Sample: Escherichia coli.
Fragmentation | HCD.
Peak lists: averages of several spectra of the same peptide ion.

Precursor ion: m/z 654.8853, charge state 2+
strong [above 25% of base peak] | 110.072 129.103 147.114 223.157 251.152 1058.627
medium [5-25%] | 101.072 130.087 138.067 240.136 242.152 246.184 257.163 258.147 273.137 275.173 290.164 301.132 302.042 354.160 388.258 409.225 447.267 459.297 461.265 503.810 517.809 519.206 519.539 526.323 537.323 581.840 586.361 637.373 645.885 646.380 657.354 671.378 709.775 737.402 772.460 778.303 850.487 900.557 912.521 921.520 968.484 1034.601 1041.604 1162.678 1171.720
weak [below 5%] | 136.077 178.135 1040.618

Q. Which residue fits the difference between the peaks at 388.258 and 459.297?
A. Gap: 71.039 | Match: alanine (A) | Residue mass: 71.037

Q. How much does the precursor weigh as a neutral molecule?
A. 1307.756 Da [(m/z − 1.00728) × 2].

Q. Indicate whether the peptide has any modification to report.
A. No, nothing to report.

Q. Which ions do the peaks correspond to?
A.
- 101.072: immonium Q
- 110.072: immonium H
- 129.103: y1-H2O+
- 130.087: y1-NH3+
- 147.114: y1+
- 223.157: a2+
- 242.152: internal LQ
- 251.152: b2+
- 257.163: y2-H2O+
- 258.147: y2-NH3+
- 275.173: y2+
- 290.164: b3-H2O+
- 388.258: y3+
- 409.225: b4+
- 459.297: y4+
- 461.265: b9++
- 517.809: b10++
- 537.323: b5+
- 581.840: b11++
- 586.361: y11++
- 645.885: prec-H2O++
- 646.380: prec-NH3++
- 737.402: b7+
- 772.460: y7+
- 850.487: b8+
- 900.557: y8+
- 921.520: b9+
- 1034.601: b10+
- 1040.618: y10-H2O+
- 1041.604: y10-NH3+
- 1058.627: y10+
- 1162.678: b11+
- 1171.720: y11+

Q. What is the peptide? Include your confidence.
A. HLGTKAEIALQK
How sure: 99%

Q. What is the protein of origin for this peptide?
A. Nucleoside triphosphate pyrophosphohydrolase (mazG, P0AEY3), residues 207 to 218.

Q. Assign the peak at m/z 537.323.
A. The m/z 537.323 peak is b5+, meaning the first 5 residues (HLGTK), charge 1+.